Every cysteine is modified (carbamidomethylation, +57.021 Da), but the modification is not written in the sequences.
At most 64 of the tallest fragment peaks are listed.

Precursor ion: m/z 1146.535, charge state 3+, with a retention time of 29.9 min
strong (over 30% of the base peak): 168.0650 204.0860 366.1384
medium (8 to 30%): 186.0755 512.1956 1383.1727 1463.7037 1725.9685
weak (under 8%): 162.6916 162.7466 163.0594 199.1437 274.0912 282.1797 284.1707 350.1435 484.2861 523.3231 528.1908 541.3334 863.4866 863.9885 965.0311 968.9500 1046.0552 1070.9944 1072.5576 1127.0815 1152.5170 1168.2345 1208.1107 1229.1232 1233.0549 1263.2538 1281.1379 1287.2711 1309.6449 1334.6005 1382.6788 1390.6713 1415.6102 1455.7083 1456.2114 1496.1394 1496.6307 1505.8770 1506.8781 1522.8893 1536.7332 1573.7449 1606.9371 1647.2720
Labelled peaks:
y2 +HK: 284.1707
y4 +SI: 484.2861
b2 +VV: 199.1437
b6: 541.3334
b3-H2O: 282.1797
b6-H2O: 523.3231
ox HexNAc-2H2O: 168.0650
ox HexNAc-H2O: 186.0755
ox HexNAc: 204.0860
ox HexHexNAc: 366.1384
ox HexHexNAcFuc: 512.1956
ox Hex2HexNAc: 528.1908
Y1^2+: 863.4866
Y2^2+: 965.0311
Y3^2+: 1046.0552
Y4^2+: 1127.0815
Y5^2+: 1208.1107
Y0: 1522.8893
Y1: 1725.9685
Y1^2+ iso1: 863.9885
Proposed sequence: VVTVAALGTNISIHK plus an N-glycan near 1915 Da; its composition is open, 90%

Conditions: Proteolysis: trypsin. Dissociation method: HCD.